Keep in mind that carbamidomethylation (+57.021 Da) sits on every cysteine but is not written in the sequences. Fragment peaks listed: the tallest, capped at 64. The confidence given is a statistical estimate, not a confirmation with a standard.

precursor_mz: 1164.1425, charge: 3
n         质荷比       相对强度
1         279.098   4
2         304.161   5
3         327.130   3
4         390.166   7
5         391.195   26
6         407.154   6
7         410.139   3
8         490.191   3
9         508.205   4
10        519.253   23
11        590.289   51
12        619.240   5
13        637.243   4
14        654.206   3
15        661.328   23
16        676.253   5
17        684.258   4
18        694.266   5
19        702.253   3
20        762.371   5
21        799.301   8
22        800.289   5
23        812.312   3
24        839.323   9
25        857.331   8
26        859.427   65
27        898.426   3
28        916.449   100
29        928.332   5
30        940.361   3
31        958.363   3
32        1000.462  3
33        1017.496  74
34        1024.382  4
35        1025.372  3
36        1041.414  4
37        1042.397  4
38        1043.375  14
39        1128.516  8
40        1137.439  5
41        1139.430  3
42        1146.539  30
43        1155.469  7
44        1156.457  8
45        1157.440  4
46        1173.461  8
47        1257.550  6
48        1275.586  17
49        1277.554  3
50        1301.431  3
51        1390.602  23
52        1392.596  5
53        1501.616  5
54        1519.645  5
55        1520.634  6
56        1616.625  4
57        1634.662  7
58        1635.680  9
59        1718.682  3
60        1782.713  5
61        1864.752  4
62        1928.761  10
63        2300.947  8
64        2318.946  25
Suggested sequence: YDQTEGYTTNPEYFM[Oxidation]DEDEETGPTAAQSER (confidence 99%)
Modified residues: oxidation on M15
Formula: C146H208N36O62S
Monoisotopic mass: 3489.3950 Da
Matched intensity: 83%
Bond coverage: 23 of 29
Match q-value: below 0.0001
Source protein: Serine/threonine-protein phosphatase 4 regulatory subunit 3-like central domain-containing protein (SMACR_00966, A0A8S8ZWP2)
Protein positions: 670-699
Measured neutral mass: 3489.406 Da
Ions assigned:
279.098 b2
304.161 y2
390.166 int. PEY
391.195 y3
407.154 b3
410.139 int. FM[Oxidation]D
490.191 b4-H2O
508.205 b4
519.253 y4
590.289 y5
619.240 b5-H2O
637.243 b5
661.328 y6
676.253 b6-H2O
694.266 b6
762.371 y7
799.301 int. PEYFM[Oxidation]D
839.323 b7-H2O
857.331 b7
859.427 y8
898.426 y9-H2O
916.449 y9
940.361 b8-H2O
958.363 b8
1000.462 y10-NH3
1017.496 y10
1041.414 b9-H2O
1042.397 b9-NH3
1128.516 y11-H2O
1146.539 y11
1155.469 b10-H2O
1156.457 b10-NH3
1173.461 b10
1257.550 y12-H2O
1275.586 y12
1390.602 y13
1501.616 y14-H2O
1519.645 y14
1634.662 y15
1928.761 y17
2300.947 y20-NH3

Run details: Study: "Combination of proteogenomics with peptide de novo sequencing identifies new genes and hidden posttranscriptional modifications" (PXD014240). The biological source of the sample is Sordaria macrospora. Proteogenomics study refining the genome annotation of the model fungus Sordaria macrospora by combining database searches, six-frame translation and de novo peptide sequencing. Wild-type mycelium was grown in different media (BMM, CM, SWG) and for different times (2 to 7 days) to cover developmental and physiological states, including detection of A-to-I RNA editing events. Sample details: strain: R19027 (wild type); genotype: wild type; genome: PRJNA391581; material: mycelium; time: 7 days; medium: BMM liquid medium; method: trypsin digestion, pH 8. Proteins were cut into peptides with trypsin.